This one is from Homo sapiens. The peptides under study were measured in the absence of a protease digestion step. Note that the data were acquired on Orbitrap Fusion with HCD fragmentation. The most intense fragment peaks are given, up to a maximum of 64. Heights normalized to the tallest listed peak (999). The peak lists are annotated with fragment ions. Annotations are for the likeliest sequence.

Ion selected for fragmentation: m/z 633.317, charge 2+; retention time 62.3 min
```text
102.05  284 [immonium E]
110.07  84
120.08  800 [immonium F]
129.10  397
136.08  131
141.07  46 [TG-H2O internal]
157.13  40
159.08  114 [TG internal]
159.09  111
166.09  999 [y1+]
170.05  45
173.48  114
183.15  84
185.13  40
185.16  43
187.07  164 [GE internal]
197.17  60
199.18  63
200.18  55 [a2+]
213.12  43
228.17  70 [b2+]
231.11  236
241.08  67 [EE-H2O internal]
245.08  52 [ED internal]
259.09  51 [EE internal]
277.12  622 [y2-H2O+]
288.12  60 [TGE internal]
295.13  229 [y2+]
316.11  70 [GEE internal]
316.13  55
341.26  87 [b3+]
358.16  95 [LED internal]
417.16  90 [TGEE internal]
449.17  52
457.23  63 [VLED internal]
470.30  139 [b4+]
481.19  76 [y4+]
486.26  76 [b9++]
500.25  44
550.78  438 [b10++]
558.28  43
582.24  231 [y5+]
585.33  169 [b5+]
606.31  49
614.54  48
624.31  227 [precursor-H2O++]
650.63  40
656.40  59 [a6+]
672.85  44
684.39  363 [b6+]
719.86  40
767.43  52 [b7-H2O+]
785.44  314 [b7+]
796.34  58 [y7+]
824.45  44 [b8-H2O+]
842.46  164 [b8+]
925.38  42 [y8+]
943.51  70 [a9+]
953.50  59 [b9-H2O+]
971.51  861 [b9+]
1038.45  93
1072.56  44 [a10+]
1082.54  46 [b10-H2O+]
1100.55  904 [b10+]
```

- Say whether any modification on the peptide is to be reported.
  No modification to report.

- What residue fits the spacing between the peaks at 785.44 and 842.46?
  With a residue mass of 57.02, glycine (G) matches the gap of 57.02.

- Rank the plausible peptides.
  1. KVLEDVTGEEF	99%